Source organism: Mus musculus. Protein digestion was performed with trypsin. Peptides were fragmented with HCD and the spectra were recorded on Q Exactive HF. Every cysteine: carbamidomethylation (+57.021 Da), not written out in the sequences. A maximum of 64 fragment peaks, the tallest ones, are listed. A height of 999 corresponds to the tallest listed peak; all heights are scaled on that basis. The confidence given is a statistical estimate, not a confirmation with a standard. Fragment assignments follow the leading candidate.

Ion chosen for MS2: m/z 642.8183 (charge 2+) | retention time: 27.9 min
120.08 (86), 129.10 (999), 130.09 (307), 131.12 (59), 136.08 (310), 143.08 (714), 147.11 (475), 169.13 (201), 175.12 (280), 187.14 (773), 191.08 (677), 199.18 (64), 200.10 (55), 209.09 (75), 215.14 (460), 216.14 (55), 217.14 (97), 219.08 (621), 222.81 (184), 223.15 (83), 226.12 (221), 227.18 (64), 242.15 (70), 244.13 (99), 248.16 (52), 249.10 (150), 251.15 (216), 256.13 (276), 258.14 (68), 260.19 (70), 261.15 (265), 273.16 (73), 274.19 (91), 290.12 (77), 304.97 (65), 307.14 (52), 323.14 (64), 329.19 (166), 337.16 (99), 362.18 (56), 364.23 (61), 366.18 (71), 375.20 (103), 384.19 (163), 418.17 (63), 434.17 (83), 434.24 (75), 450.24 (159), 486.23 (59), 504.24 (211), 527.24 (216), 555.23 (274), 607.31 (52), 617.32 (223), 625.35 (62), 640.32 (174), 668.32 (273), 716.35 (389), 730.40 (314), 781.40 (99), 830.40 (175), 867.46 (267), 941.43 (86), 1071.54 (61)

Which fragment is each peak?
147.11: y1 +K; 261.15: y2 +N; 375.20: y3 +N; 504.24: y4 +E; 617.32: y5 +I; 730.40: y6 +L; 867.46: y7 +H; 434.24: y7(2+); 219.08: b2 +SM; 290.12: b3 +A; 418.17: b4 +Q; 555.23: b5 +H; 668.32: b6 +L; 781.40: b7 +I; 129.10: y1-H2O; 130.09: y1-NH3; 244.13: y2-NH3; 486.23: y4-H2O; 191.08: a2; 527.24: a5; 640.32: a6; 337.16: int(AQH); 364.23: int(HLI); 450.24: int(AQHL)

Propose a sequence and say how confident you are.
SMAQHLIENNK 0.99

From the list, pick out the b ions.
b2, b3, b4, b5, b6 and b7.

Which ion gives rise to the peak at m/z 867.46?
Assignment for m/z 867.46: y7, i.e. the last 7 residues (HLIENNK), charge 1+.